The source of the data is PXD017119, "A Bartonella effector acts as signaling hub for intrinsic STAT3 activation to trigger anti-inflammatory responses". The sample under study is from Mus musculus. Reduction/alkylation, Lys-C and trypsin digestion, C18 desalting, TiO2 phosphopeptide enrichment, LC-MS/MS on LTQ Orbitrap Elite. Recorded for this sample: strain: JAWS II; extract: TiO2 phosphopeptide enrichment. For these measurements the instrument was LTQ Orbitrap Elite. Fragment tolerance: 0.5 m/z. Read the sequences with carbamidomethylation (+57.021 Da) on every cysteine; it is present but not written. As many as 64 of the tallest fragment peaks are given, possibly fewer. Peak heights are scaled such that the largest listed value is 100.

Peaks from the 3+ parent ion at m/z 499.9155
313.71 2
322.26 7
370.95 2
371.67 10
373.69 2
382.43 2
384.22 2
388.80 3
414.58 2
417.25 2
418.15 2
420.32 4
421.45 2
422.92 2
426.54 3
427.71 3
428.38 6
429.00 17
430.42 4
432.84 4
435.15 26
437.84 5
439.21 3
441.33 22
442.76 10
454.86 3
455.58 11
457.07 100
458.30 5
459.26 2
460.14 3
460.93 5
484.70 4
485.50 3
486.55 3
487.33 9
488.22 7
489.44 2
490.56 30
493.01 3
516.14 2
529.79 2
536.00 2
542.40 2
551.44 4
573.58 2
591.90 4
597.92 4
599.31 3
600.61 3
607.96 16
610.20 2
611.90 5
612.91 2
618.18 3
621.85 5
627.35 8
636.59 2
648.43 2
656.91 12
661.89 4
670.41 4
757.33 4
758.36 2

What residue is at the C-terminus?
The residue is lysine (K).

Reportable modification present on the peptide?
Affirmative: phosphorylation on S11.

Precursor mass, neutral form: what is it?
Using (m/z − 1.00728) × 3, the mass is 1496.725 Da.

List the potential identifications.
- GKLEITDNKNS[Phospho]AK (highly likely)

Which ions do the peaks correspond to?
429.00: y7^2 | 607.96: y11-98^2 | 656.91: y11^2 | 627.35: y5 | 428.38: b4

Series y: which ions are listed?
y5, y7 and y11.

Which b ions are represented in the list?
b4.